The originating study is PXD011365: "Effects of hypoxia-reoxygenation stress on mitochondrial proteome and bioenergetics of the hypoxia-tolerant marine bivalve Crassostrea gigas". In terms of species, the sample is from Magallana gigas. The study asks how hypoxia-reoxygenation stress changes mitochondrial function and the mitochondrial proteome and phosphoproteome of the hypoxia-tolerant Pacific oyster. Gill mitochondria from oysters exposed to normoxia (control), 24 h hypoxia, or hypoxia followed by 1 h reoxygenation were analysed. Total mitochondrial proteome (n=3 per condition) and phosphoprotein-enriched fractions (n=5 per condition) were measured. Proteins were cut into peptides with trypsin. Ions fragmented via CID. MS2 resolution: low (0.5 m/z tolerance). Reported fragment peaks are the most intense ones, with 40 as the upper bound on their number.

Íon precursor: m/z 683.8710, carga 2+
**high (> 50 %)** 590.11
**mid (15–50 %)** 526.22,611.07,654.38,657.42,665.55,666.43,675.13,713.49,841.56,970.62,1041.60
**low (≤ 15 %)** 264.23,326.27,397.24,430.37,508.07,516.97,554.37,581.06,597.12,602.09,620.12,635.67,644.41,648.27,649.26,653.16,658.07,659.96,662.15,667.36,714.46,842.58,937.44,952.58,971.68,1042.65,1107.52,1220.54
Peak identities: 326.27: b(3) | 397.24: b(4) | 430.37: y(4) | 526.22: b(5) | 554.37: b(11)++ | 581.06: y(11)-H2O++ | 590.11: y(11)++ | 611.07: b(12)++ | 654.38: b(6) | 675.13: precursor-H2O++ | 713.49: y(7) | 714.46: y(7) iso1 | 841.56: y(8) | 842.58: y(8) iso1 | 937.44: b(9) | 952.58: y(9)-H2O | 970.62: y(9) | 971.68: y(9) iso1 | 1041.60: y(10) | 1042.65: y(10) iso1 | 1107.52: b(11) | 1220.54: b(12)
Proposed sequence: STHAEKPGEGILK
Conf.: 99%
Mods: none; Molecular formula: C59H99N17O20; Cleavages seen: 8 of 12